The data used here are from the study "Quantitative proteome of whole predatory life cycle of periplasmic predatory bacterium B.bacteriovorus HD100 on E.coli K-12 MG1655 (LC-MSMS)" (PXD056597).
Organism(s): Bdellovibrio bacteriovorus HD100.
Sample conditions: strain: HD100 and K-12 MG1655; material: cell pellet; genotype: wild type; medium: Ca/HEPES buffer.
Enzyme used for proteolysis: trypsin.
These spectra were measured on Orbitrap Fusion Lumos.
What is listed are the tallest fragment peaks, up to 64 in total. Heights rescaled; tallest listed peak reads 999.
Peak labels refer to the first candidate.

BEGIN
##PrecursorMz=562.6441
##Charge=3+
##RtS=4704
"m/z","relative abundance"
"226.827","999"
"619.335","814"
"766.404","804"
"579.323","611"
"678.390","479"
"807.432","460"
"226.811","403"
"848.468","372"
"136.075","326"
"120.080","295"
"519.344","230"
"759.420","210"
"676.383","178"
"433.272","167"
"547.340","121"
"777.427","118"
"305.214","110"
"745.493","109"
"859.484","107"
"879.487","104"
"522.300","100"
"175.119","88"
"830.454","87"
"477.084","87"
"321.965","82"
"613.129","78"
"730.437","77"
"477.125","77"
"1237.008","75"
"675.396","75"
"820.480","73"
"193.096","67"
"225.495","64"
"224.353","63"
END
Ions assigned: 175.119 is y1 +R, 522.300 is y4 +YAL, 579.323 is y5 +G, 678.390 is y6 +V, 807.432 is y7 +E, 433.272 is b1 +[+304.2071]-Q, 619.335 is b3 +AD, 766.404 is b4 +F, 879.487 is b5 +I, 120.080 is immonium F, 136.075 is immonium Y, 305.214 is whole tag
Ranked matches:
* [+304.2071]-QADFIEVGYALR: 99%
Modifications: a TMTpro tag on the N-terminus
Formula: C71[13C]7H121N17[15N]2O22
Monoisotopic mass: 1684.9109 Da
Mass error: -0.3 ppm
Matched intensity: 54%
From protein: Type II secretion system protein J (Bd1588, Q6MMN8)
Species: Bdellovibrio bacteriovorus
Neutral mass: 1684.910 Da
Order not shown by the fragments: A2-D3, Y9-L11